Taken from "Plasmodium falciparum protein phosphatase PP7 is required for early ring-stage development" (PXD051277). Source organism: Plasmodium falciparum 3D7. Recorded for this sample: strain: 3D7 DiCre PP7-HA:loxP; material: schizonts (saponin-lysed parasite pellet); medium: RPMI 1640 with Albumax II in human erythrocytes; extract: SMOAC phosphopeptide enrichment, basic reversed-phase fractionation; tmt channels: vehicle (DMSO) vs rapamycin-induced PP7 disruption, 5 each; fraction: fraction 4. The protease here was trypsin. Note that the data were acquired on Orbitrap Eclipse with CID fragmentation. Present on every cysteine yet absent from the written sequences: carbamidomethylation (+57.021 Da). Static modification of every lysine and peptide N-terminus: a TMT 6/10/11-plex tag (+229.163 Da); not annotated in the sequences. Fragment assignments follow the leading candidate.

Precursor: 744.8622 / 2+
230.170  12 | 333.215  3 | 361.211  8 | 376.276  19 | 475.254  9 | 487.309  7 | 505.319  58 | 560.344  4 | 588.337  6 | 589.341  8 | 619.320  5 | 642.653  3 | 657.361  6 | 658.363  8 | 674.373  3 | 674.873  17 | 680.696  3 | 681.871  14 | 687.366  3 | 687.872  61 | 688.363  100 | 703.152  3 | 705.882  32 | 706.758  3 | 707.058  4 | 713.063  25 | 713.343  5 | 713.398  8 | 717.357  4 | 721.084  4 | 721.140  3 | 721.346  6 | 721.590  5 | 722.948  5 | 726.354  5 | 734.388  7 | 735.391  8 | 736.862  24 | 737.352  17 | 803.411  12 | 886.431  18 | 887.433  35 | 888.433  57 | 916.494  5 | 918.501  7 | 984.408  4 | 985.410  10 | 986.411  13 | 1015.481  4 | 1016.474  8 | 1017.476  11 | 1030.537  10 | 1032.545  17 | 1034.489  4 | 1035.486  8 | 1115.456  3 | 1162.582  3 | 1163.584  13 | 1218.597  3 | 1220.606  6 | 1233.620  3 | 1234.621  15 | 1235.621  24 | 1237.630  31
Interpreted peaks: 376.28 = y1, 505.32 = y2, 734.39 = y4, 361.21 = b1, 475.25 = b2, 588.34 = b3, 984.41 = b6, 487.31 = y2-H2O, 717.36 = y4-NH3, 803.41 = y5-H3PO4, 916.49 = y6-H3PO4, 1030.54 = y7-H3PO4, 657.36 = b4-H3PO4, 886.43 = b6-H3PO4, 333.22 = a1, 560.34 = a3, 230.17 = intact tag
First choice: MNLS[+79.9663]NDEK
Confidence: 0.99
Next best: none in contention
PTMs: phosphorylation on S4; Elemental formula: C53[13C]8H104N13[15N]2O23PS; Precursor mass error: +0.1 ppm; Intensity explained: 23%; Protein match: Protein DOP1 homolog PFC0245c (PFC0245c, O97239); Protein positions: 418-425; Precursor neutral mass: 1487.710 Da; Order not fixed by the main ion series: N5-D6